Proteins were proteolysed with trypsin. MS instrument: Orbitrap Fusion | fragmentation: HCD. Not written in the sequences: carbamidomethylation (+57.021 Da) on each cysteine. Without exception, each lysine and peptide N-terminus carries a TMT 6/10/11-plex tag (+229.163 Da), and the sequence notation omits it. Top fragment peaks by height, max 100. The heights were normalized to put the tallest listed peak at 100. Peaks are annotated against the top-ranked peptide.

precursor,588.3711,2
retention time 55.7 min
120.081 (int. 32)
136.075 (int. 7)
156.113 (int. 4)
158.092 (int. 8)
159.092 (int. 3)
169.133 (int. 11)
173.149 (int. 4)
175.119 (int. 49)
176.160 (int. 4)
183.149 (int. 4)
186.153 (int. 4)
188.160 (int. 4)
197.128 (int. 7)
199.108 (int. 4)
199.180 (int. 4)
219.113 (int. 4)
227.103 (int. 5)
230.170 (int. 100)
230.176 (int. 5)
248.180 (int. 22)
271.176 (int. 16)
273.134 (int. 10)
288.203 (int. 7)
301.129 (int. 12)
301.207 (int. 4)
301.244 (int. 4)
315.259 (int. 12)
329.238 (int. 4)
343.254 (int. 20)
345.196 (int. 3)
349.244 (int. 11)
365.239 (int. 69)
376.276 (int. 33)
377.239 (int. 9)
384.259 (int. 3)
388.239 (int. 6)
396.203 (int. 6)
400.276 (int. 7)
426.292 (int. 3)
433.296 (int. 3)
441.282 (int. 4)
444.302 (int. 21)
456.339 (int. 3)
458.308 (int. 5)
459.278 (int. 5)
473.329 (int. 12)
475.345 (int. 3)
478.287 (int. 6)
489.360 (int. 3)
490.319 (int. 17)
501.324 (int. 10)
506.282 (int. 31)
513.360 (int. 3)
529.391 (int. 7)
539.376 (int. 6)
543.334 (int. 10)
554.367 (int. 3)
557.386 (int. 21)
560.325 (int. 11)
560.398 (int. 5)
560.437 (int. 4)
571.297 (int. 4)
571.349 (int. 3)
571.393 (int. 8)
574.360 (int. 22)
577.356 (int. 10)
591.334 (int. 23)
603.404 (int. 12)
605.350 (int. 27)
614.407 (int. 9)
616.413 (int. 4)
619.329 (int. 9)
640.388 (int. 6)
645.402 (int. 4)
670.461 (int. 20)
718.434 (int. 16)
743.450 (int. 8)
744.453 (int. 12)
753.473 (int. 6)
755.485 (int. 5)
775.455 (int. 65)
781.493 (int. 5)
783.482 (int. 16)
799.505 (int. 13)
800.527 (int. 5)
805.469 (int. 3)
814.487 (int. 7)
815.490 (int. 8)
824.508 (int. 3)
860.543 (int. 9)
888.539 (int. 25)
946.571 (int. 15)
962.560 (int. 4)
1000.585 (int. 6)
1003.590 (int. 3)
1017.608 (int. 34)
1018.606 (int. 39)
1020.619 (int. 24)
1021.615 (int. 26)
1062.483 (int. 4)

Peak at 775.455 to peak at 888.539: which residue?
A gap of 113.084 fits leucine or isoleucine (L/I), residue mass 113.084.

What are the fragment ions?
175.119 = y_1, 288.203 = y_2, 458.308 = y_4, 571.393 = y_5, 670.461 = y_6, 799.505 = y_7, 377.239 = b_1, 506.282 = b_2, 605.350 = b_3, 718.434 = b_4, 775.455 = b_5, 888.539 = b_6, 158.092 = y_1-NH3, 271.176 = y_2-NH3, 384.259 = y_3-NH3, 441.282 = y_4-NH3, 554.367 = y_5-NH3, 781.493 = y_7-H2O, 349.244 = a_1, 478.287 = a_2, 577.356 = a_3, 860.543 = a_6, 120.081 = imm. F, 230.170 = tag ion

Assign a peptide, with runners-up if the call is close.
FEVLGLLR
Posterior probability: 99%
Likely also present: GTLIEAFPVLGGK (3+), giving 376.276 = y_1, 388.239 = b_2, 433.296 = y_2, 490.319 = y_3, 501.324 = b_3, 603.404 = y_4, 614.407 = b_4, 743.450 = b_5, 814.487 = b_6